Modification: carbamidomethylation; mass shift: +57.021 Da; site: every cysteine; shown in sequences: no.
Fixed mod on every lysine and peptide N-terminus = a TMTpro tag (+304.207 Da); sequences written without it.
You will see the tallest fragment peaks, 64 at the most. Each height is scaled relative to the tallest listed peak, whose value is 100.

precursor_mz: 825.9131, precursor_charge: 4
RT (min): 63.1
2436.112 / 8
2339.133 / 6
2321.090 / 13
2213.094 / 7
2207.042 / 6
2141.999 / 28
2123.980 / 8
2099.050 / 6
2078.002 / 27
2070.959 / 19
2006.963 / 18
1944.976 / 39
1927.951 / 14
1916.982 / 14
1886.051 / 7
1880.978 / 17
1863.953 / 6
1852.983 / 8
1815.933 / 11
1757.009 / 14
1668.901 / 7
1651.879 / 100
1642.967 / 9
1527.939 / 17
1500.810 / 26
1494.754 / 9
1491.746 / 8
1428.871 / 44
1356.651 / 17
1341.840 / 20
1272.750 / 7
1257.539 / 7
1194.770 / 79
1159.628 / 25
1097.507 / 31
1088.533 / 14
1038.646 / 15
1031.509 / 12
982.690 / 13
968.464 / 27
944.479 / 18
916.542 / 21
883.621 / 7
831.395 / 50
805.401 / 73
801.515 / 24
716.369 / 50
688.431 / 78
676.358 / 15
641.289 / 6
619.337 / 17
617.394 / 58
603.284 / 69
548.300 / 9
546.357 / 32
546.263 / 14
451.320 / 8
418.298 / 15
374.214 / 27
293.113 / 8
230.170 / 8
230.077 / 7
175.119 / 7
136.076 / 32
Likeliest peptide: LQAALDNEAGGRPAM(ox)EPGNGSLDLGGDAAGR [0.99]
Molecular formula: C129[13C]7H223N41[15N]2O50S
Monoisotopic mass: 3299.6125 Da
Error: +3.3 ppm
Explained intensity: 64%
Cleavages seen: 22 of 30
Organism: Rattus norvegicus
Precursor neutral mass: 3299.623 Da
Residues the ladder does not order: N7-E8, G10-R12, P13-A14, P17-G18, G26-D27, A28-G30
Ion assignments:
2436.112 / 8 [y26-CH4SO]
2339.133 / 6 [b21-H2O]
2321.090 / 13 [y25-CH4SO]
2213.094 / 7 [b19]
2207.042 / 6 [y24-CH4SO]
2141.999 / 28 [y23]
2123.980 / 8 [y23-H2O]
2099.050 / 6 [b18]
2078.002 / 27 [y23-CH4SO]
2070.959 / 19 [y22]
2006.963 / 18 [y22-CH4SO]
1944.976 / 39 [b16]
1927.951 / 14 [b16-NH3]
1916.982 / 14 [a16]
1886.051 / 7 [none]
1880.978 / 17 [b16-CH4SO]
1863.953 / 6 [none]
1852.983 / 8 [none]
1815.933 / 11 [b15]
1757.009 / 14 [none]
1668.901 / 7 [b14]
1651.879 / 100 [b14-NH3]
1642.967 / 9 [none]
1527.939 / 17 [none]
1500.810 / 26 [b12]
1494.754 / 9 [none]
1491.746 / 8 [none]
1428.871 / 44 [none]
1356.651 / 17 [y15]
1341.840 / 20 [none]
1272.750 / 7 [none]
1257.539 / 7 [none]
1194.770 / 79 [none]
1159.628 / 25 [b8]
1097.507 / 31 [none]
1088.533 / 14 [y12]
1038.646 / 15 [none]
1031.509 / 12 [y11]
982.690 / 13 [none]
968.464 / 27 [none]
944.479 / 18 [y10]
916.542 / 21 [b6]
883.621 / 7 [none]
831.395 / 50 [y9]
805.401 / 73 [none]
801.515 / 24 [b5]
716.369 / 50 [y8]
688.431 / 78 [b4]
676.358 / 15 [none]
641.289 / 6 [none]
619.337 / 17 [none]
617.394 / 58 [b3]
603.284 / 69 [y7]
548.300 / 9 [none]
546.357 / 32 [b2]
546.263 / 14 [y6]
451.320 / 8 [none]
418.298 / 15 [b1]
374.214 / 27 [y4]
293.113 / 8 [none]
230.170 / 8 [none]
230.077 / 7 [DN internal]
175.119 / 7 [y1]
136.076 / 32 [none]

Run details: Species sampled: Rattus norvegicus. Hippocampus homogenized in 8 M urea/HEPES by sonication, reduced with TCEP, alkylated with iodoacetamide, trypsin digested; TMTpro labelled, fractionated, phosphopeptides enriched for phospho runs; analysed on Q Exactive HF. Recorded for this sample: material: hippocampus; time: young adult (8 weeks old at start); tmt mix: ethanol gavage and water gavage rats; fraction: 17. The proteins underwent trypsin digestion. Which instrument? Q Exactive HF.